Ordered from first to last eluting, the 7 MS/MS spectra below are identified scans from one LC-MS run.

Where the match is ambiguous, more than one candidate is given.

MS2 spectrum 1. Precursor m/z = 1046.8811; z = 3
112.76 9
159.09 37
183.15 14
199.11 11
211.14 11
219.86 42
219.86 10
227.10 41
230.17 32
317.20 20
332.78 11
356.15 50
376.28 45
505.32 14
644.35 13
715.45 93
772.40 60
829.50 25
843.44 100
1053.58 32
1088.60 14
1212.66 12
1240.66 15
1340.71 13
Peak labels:
- y1+ +K(tmt), 376.28
- y2+ +E, 505.32
- y4+ +PL, 715.45
- y5+ +N, 829.50
- y8+ +GAM, 1088.60
- b1+ +(tmt)-S, 317.20
- b4+ +PET, 644.35
- b5+ +Q, 772.40
- b6+ +A, 843.44
- b8+ +PL, 1053.58
- b10+ +WT, 1340.71
- PL-CO internal, 183.15
- TP internal, 199.11
- PL internal, 211.14
- PE internal, 227.10
- PEE internal, 356.15
- immonium W, 159.09
- intact tag, 230.17
Best hit: (tmt)-SPETQAPLWTPEEINQGAMNPLEK(tmt)
Confidence in the match: 0.90
Molecular formula: C133[13C]8H222N32[15N]2O44S | Calculated mass: 3137.6109 Da | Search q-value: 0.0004

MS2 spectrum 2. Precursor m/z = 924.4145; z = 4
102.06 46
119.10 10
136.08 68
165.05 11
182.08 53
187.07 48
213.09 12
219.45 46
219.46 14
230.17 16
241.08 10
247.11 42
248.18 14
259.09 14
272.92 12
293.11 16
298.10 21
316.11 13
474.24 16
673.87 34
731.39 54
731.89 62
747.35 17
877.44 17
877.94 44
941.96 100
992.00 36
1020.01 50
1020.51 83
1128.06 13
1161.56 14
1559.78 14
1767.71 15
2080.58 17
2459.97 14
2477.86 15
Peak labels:
- y1+ +Y, 182.08
- b2+ +(tmt)-ED, 474.24
- b5+ +MAA, 747.35
- b8++ +LEK(tmt), 673.87
- b9++ +D, 731.39
- b11++ +YE, 877.44
- b12++ +E, 941.96
- b14++ +VG, 1020.01
- y2-H2O+, 293.11
- b17-H2O++, 1161.56
- EG internal, 187.07
- EE-H2O internal, 241.08
- EE internal, 259.09
- EGE-H2O internal, 298.10
- EGE internal, 316.11
- immonium E, 102.06
- immonium Y, 136.08
- intact tag, 230.17
- b9++ M+1, 731.89
- b14++ M+1, 1020.51
Best hit: (tmt)-EDMAALEK(tmt)DYEEVGVDSVEGEGEEEGEEY
Confidence in the match: 0.90
Molecular formula: C150[13C]8H238N32[15N]2O65S | Calculated mass: 3693.6293 Da | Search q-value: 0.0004

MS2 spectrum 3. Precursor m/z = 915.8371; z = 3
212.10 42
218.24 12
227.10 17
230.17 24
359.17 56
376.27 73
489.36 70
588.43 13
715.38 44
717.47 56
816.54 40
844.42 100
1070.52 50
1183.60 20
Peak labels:
- y1+ +K(tmt), 376.27
- y2+ +I, 489.36
- y3+ +V, 588.43
- y4+ +E, 717.47
- y5+ +V, 816.54
- b4+, 715.38
- b5+ +E, 844.42
- b7+ +PE, 1070.52
- b8+ +L, 1183.60
- PN internal, 212.10
- EP internal, 227.10
- PNF internal, 359.17
- intact tag, 230.17
Best hit: (tmt)-VEEQEPELTSTPNFVVEVIK(tmt)
Confidence in the match: 0.90
Molecular formula: C118[13C]8H203N25[15N]2O40 | Calculated mass: 2744.4890 Da | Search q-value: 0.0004

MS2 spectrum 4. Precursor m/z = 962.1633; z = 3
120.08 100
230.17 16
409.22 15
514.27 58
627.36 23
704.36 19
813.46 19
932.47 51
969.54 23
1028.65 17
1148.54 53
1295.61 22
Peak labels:
- y4+, 514.27
- y5+ +L, 627.36
- y7+ +SV, 813.46
- y9+ +GV, 969.54
- b5+, 704.36
- b7+ +ID, 932.47
- b9+ +SE, 1148.54
- b10+ +F, 1295.61
- immonium F, 120.08
- intact tag, 230.17
Best hit: (tmt)-ASGVC(cam)IDSEFFLTTASGVSVLPQNR
Confidence in the match: 0.90
Molecular formula: C123[13C]4H203N32[15N]O41S | Calculated mass: 2883.4639 Da | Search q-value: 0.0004

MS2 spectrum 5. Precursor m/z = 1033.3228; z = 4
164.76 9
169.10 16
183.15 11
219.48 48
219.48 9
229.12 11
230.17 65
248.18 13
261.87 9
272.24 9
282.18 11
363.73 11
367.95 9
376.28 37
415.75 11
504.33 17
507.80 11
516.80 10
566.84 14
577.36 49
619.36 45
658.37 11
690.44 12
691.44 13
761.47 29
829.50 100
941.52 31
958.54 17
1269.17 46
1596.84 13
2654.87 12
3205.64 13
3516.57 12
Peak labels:
- y1+ +K(tmt), 376.28
- y2+ +Q, 504.33
- y3+ +D, 619.36
- y5+ +PI, 829.50
- y6+ +E, 958.54
- b3+ +(tmt)-YIA, 577.36
- b4+ +I, 690.44
- b5+ +A, 761.47
- y6-NH3+, 941.52
- PA internal, 169.10
- VE internal, 229.12
- PAL internal, 282.18
- intact tag, 230.17
Best hit: (tmt)-YIAIASTTVETTDPEK(tmt)EVEPALELLEPIDQK(tmt)
Confidence in the match: 0.90
Molecular formula: C177[13C]12H308N37[15N]3O61 | Calculated mass: 4129.2542 Da | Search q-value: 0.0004

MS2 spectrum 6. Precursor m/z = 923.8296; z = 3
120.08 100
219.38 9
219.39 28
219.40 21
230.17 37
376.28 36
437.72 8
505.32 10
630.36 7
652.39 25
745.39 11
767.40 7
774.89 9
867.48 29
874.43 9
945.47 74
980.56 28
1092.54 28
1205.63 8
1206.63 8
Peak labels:
- y1+ +K(tmt), 376.28
- y2+ +E, 505.32
- y3+ +F, 652.39
- y5+ +SQ, 867.48
- y6+ +L, 980.56
- b4+, 630.36
- b5+ +D, 745.39
- b6+ +E, 874.43
- b7+ +A, 945.47
- b8+ +F, 1092.54
- b9+ +L, 1205.63
- immonium F, 120.08
- intact tag, 230.17
- b9+ M+1, 1206.63
Best hit: (tmt)-LTADDEAFLSANAGAILSQFEK(tmt)
Confidence in the match: 0.99
Molecular formula: C118[13C]8H199N27[15N]2O40 | Calculated mass: 2768.4638 Da | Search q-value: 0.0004

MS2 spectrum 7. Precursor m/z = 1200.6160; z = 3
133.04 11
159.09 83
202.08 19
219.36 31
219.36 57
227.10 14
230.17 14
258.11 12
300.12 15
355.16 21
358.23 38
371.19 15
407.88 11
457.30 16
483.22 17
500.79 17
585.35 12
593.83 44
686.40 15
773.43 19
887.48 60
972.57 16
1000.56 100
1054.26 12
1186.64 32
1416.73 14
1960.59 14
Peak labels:
- b1+ +(tmt)-Q, 358.23
- b2+ +V, 457.30
- b3+ +Q, 585.35
- b4+ +T, 686.40
- b5+ +S, 773.43
- b7+ +GG, 887.48
- b8+ +L, 1000.56
- b9+ +W, 1186.64
- b11+ +TE, 1416.73
- a8+, 972.57
- NS internal, 202.08
- PE internal, 227.10
- EQ internal, 258.11
- PEQ internal, 355.16
- IQE internal, 371.19
- PEQQ internal, 483.22
- immonium C(cam), 133.04
- immonium W, 159.09
- intact tag, 230.17
Best hit: (tmt)-QVQTSGGLWTEC(cam)IAQLSPEQQAAIQELLNSA
Confidence in the match: 0.90
Molecular formula: C152[13C]4H252N41[15N]O53S | Calculated mass: 3598.8140 Da | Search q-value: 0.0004

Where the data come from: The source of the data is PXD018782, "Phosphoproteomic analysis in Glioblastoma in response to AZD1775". The origin of the sample is Homo sapiens. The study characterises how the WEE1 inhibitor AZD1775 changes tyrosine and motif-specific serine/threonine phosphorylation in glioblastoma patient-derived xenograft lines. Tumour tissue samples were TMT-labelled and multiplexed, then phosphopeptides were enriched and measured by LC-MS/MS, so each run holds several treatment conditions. Protease: trypsin. Precursors were fragmented using HCD.